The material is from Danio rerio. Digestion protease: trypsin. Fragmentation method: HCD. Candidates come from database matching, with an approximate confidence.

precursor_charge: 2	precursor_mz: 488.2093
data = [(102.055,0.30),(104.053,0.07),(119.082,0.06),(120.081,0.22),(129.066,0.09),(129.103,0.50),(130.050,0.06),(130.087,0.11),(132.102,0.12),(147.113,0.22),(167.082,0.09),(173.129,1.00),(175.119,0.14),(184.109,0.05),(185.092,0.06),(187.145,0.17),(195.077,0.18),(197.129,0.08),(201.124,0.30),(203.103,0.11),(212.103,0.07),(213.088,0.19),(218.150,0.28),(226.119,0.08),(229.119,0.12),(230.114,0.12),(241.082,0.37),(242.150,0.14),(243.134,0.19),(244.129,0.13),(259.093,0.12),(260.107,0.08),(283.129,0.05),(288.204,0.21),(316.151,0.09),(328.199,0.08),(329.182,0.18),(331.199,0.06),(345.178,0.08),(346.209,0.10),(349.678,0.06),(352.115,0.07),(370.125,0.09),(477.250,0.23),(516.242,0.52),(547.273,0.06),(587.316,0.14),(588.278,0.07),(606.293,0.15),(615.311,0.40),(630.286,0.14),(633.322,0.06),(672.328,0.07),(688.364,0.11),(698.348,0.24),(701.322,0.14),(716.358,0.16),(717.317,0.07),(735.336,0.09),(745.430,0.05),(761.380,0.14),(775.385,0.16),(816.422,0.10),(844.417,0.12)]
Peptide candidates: {"[Gln->pyro-Glu]-QEEEMQAK": "99%"}
Monoisotopic mass: 974.4015 Da
Error: +2.6 ppm
Matched intensity: 34%
Bonds covered: 6 of 7
Neutral mass: 974.404 Da
Ions assigned: 102.055 is immonium E, 104.053 is immonium M, 129.103 is y1-H2O, 130.087 is y1-NH3, 147.113 is y1, 201.124 is y2-NH3, 213.088 is a2, 218.150 is y2, 241.082 is b2, 328.199 is y3-H2O, 329.182 is y3-NH3, 346.209 is y3, 352.115 is b3-H2O, 370.125 is b3, 477.250 is y4, 588.278 is y5-H2O, 606.293 is y5, 735.336 is y6